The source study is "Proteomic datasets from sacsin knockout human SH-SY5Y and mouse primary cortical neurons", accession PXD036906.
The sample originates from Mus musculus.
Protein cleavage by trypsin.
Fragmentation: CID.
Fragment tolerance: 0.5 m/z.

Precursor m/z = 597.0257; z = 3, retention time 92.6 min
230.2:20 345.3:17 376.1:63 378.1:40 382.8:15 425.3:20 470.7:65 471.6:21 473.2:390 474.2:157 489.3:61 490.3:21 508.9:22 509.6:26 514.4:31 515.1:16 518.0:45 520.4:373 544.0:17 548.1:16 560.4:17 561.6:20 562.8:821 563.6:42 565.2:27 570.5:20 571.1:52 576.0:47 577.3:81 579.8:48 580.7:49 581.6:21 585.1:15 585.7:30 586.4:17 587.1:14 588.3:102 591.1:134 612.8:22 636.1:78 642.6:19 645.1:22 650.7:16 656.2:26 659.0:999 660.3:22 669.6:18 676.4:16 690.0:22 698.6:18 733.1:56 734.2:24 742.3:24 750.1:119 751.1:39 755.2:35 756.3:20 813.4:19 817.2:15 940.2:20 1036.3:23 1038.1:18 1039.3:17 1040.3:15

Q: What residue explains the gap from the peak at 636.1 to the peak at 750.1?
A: The observed gap, 114.0, agrees with the residue mass of asparagine (N), 114.0.

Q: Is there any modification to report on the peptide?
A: Yes, it is modified: a TMT 6/10/11-plex tag on the N-terminus and a TMT 6/10/11-plex tag on K12.

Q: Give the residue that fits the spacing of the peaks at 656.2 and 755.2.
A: Taking the difference yields 99.0, in agreement with valine (V), residue mass 99.1.

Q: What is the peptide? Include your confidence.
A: (tmt)-EAIIVGQVNYPK(tmt) (confidence 0.99)

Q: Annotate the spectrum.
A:
376.1 → y1
473.2 → y2
636.1 → y3
750.1 → y4
489.3 → y6++
656.2 → b4
755.2 → b5
470.7 → b7++
520.4 → b8++
577.3 → b9++
659.0 → b10++
591.1 → precursor-H2O+++
474.2 → y2 isotope
751.1 → y4 isotope
756.3 → b5 isotope

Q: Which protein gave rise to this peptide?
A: Myocardin-related transcription factor A (Mrtfa, Q8K4J6), residues 132 to 143.

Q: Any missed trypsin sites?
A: None were missed.

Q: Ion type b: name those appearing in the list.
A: b4, b5, b7, b8, b9 and b10.